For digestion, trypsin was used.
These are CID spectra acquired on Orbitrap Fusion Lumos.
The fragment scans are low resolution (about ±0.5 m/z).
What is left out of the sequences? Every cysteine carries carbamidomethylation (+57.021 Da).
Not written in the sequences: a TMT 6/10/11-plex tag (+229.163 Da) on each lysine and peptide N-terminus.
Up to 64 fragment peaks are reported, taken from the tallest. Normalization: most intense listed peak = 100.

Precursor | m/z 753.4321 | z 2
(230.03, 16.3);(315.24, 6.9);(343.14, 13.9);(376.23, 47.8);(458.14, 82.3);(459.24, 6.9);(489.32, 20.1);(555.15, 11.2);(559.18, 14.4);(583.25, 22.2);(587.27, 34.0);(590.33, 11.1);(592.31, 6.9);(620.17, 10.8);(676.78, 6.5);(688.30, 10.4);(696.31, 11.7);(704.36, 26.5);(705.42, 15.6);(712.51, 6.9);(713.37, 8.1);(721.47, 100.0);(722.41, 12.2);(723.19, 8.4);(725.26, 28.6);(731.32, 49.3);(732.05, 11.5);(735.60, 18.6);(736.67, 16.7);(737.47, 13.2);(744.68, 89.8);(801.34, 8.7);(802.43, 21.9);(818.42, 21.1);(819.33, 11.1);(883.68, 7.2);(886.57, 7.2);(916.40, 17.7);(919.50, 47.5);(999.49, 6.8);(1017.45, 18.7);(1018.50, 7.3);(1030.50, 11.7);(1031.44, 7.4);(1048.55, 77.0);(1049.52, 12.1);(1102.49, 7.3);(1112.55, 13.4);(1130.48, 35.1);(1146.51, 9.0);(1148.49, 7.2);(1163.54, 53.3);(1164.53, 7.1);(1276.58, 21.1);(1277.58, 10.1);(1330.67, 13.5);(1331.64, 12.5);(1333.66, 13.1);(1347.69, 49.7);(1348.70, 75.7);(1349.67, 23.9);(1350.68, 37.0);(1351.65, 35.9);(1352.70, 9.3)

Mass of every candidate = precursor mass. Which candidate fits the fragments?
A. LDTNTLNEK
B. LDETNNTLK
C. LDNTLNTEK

B, LDETNNTLK.

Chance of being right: 0.99
Assigned peaks:
- y1, 376.23
- y2, 489.32
- y3, 590.33
- y4, 704.36
- y5, 818.42
- y6, 919.50
- y7, 1048.55
- y8, 1163.54
- b1, 343.14
- b2, 458.14
- b3, 587.27
- b4, 688.30
- b5, 802.43
- b6, 916.40
- b7, 1017.45
- b8, 1130.48
- y7-H2O, 1030.50
- y8-NH3, 1146.51
- b7-H2O, 999.49
- b8-H2O, 1112.55
- a1, 315.24
- a3, 559.18
- a8, 1102.49
- precursor-H2O²⁺, 744.68
- b2 iso1, 459.24
- y4 iso1, 705.42
- y5 iso1, 819.33
- b7 iso1, 1018.50
- y7 iso1, 1049.52
- y8 iso1, 1164.53